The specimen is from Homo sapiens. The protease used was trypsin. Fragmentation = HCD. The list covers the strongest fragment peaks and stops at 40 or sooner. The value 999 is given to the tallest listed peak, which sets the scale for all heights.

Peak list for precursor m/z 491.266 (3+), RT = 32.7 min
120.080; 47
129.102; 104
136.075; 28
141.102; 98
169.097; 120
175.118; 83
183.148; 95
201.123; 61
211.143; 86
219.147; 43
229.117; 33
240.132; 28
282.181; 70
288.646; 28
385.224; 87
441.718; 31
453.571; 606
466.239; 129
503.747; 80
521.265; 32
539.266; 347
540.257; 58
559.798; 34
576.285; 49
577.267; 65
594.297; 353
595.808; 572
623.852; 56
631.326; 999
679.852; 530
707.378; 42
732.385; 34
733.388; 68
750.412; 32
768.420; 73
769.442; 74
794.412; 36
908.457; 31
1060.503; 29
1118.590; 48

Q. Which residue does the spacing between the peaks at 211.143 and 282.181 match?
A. Observed 71.038, residue mass 71.037, matched to alanine (A).

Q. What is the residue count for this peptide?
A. 14 residues in total.

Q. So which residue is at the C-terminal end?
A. The residue is arginine (R).

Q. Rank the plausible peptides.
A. LPALAAREEASTSR (prob. 99%)

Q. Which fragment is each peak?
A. 141.102 int(PA-CO); 169.097 int(PA); 175.118 y1+; 183.148 a2+; 211.143 b2+; 282.181 b3+; 453.571 y13+++; 503.747 y9++; 521.265 y5+; 539.266 y10++; 595.808 y11++; 631.326 y12++; 679.852 y13++; 1060.503 y10-NH3+